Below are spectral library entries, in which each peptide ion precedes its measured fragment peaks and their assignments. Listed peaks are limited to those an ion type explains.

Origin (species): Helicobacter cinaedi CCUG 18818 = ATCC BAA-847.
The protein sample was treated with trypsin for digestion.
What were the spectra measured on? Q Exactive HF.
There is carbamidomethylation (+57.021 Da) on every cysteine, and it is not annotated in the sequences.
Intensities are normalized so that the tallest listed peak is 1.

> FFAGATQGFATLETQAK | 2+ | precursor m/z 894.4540
120.0810/1.00 imm(F)
267.1485/0.85 a(2)
1065.5544/0.73 y(10)
295.1430/0.70 b(2)
129.1027/0.57 y(1)-H2O
447.2569/0.42 y(4)
790.4305/0.38 y(7)
861.4633/0.35 y(8)
147.1131/0.34 y(1)
576.2949/0.33 y(5)
689.3878/0.25 y(6)
201.1233/0.24 y(2)-NH3
329.1822/0.21 y(3)-NH3
1294.6881/0.20 y(12)
218.1504/0.20 y(2)
1008.5290/0.20 y(9)
1422.7228/0.20 y(14)
1193.6261/0.19 y(11)
276.1324/0.18 FAG internal
130.0868/0.18 y(1)-NH3
366.1818/0.17 b(3)
200.1027/0.17 QA internal
230.1140/0.15 TQ internal
1176.5928/0.15 y(11)-NH3
1493.7472/0.14 y(15)
1365.6835/0.14 y(13)
347.1733/0.13 FAGA internal
101.0714/0.11 imm(Q)
Confidence: 99%

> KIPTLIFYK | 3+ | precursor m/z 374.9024
129.1025/1.00 y(1)-H2O
147.1128/0.99 y(1)
310.1754/0.96 y(2)
457.2440/0.73 y(3)
120.0809/0.71 imm(F)
283.1432/0.61 FY-CO internal
312.1931/0.49 IPT internal
136.0761/0.48 imm(Y)
570.3306/0.44 y(4)
130.0866/0.42 y(1)-NH3
294.1797/0.42 IPT-H2O internal
233.1648/0.35 IF-CO internal
422.2762/0.33 b(4)-H2O
525.3752/0.28 a(5)
181.0975/0.28 PT-H2O internal
261.1586/0.20 IF internal
199.1082/0.19 PT internal
553.3710/0.18 b(5)
423.2648/0.14 b(4)-NH3
440.2894/0.13 b(4)
171.1134/0.12 PT-CO internal
311.1393/0.12 FY internal
536.3439/0.12 b(5)-NH3
242.1873/0.12 b(2)
214.1910/0.11 a(2)
225.1595/0.11 b(2)-NH3
412.2899/0.10 a(4)
Confidence: 99%

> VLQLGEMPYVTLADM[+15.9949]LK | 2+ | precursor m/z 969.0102
341.2181/1.00 b(3)
1102.6145/0.97 y(10)-CH4SO
1166.6127/0.91 y(10)
242.1497/0.50 LQ internal
185.1647/0.48 a(2)
101.0714/0.47 imm(Q)
213.1596/0.46 b(2)
807.4270/0.34 y(7)
1419.7190/0.33 y(13)-CH4SO
593.2957/0.29 y(5)
743.4301/0.28 y(7)-CH4SO
1483.7177/0.26 y(13)
214.1546/0.24 LQ-CO internal
187.0712/0.23 GE internal
1233.6559/0.22 y(11)-CH4SO
300.1544/0.22 LGE internal
1297.6562/0.20 y(11)
407.2312/0.20 y(3)
522.2593/0.19 y(4)
706.3796/0.17 y(6)
640.3695/0.15 b(6)
529.2971/0.15 y(5)-CH4SO
360.1928/0.15 PYV internal
906.4960/0.14 y(8)
261.1233/0.13 PY internal
428.2141/0.13 QLGE internal
642.3851/0.12 y(6)-CH4SO
318.1118/0.12 GEM internal
1532.8035/0.12 y(14)-CH4SO
458.2607/0.11 y(4)-CH4SO
842.4968/0.11 y(8)-CH4SO
233.1287/0.10 PY-CO internal
1596.8044/0.10 y(14)
461.2396/0.09 PYVT internal
645.3600/0.08 PYVTLA internal
1363.7013/0.08 y(12)-CH4SO isotope
299.1711/0.08 QLG internal
431.1949/0.07 LGEM internal
1362.6921/0.07 y(12)-CH4SO
1069.5544/0.07 y(9)
454.3046/0.07 b(4)
1426.6925/0.07 y(12)
343.2335/0.07 y(3)-CH4SO
771.4092/0.06 b(7)
355.2356/0.06 LQL internal
Confidence: 99%

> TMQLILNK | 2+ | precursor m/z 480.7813
205.1005/1.00 a(2)
374.2391/0.54 y(3)
261.1562/0.54 y(2)
101.0713/0.51 imm(Q)
129.1023/0.45 y(1)-H2O
600.4109/0.32 y(5)
711.4424/0.31 y(6)-NH3
487.3244/0.27 y(4)
355.2349/0.24 QLI internal
147.1125/0.21 y(1)
728.4567/0.18 y(6)
361.1527/0.16 b(3)
233.0956/0.16 b(2)
244.1294/0.15 y(2)-NH3
104.0533/0.12 imm(M)
130.0865/0.10 y(1)-NH3
Confidence: 99%

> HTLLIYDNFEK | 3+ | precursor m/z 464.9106
136.0758/1.00 imm(Y)
239.1141/0.45 b(2)
110.0716/0.39 imm(H)
352.1989/0.35 b(3)
815.3553/0.31 y(6)
652.2892/0.26 y(5)
120.0810/0.25 imm(F)
129.1022/0.20 y(1)-H2O
147.1129/0.20 y(1)
537.2662/0.19 y(4)
447.2715/0.15 b(4)-H2O
230.0771/0.14 DN internal
215.1395/0.13 TL internal
334.1880/0.13 b(3)-H2O
578.3635/0.12 b(5)
130.0865/0.12 y(1)-NH3
423.2236/0.11 y(3)
258.1448/0.11 y(2)-H2O
279.0974/0.11 YD internal
187.1438/0.10 TL-CO internal
276.1553/0.09 y(2)
393.1403/0.09 YDN internal
262.1191/0.07 NF internal
234.1235/0.06 NF-CO internal
277.1195/0.05 FE internal
377.1469/0.05 DNF internal
520.2441/0.04 y(4)-NH3
221.1032/0.04 b(2)-H2O
251.1037/0.04 YD-CO internal
560.3537/0.04 b(5)-H2O
540.2092/0.03 YDNF internal
635.2683/0.03 y(5)-NH3
Confidence: 99%

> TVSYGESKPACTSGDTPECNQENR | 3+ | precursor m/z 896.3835
173.1286/1.00 a(2)
1046.4329/0.65 y(8)
201.1236/0.32 b(2)
523.7201/0.29 y(8)²⁺
820.3375/0.21 y(6)
1147.4814/0.19 y(9)
223.1078/0.14 SY-CO internal
1244.0143/0.13 y(22)²⁺
216.1342/0.13 SK internal
1835.7435/0.12 y(16)
949.3796/0.12 y(7)
289.1613/0.11 y(2)
270.1443/0.11 b(3)-H2O
288.1554/0.11 b(3)
660.3066/0.09 y(5)
1118.9694/0.07 y(20)²⁺
1319.5266/0.06 y(11)
418.2053/0.06 y(3)
1029.4009/0.06 y(8)-NH3
1406.5533/0.06 y(12)
251.1028/0.06 SY internal
918.3771/0.06 y(16)²⁺
136.0757/0.06 imm(Y)
1235.5021/0.05 y(22)-NH3²⁺
546.2647/0.05 y(4)
437.1670/0.05 SYGE internal
227.1029/0.05 PE internal
274.1040/0.05 GES internal
1090.4519/0.05 y(19)²⁺
1025.9318/0.05 y(18)²⁺
101.0714/0.05 imm(Q)
175.1188/0.04 y(1)
199.1081/0.04 TP internal
1507.6238/0.04 y(13)
308.1226/0.04 SYG internal
574.2484/0.04 y(9)²⁺
329.1268/0.04 PAC internal
1235.0176/0.04 y(22)-H2O²⁺
1191.4874/0.03 b(22)-NH3²⁺
515.2066/0.03 y(8)-NH3²⁺
1262.5181/0.03 y(10)
1110.4529/0.03 y(20)-NH3²⁺
361.1360/0.03 TSGD internal
198.1238/0.03 SK-H2O internal
982.4199/0.03 y(17)²⁺
1200.4889/0.03 y(21)²⁺
187.0714/0.03 GE internal
433.2086/0.03 b(4)-H2O
931.3699/0.02 y(7)-H2O
217.0823/0.02 ES internal
Confidence: 99%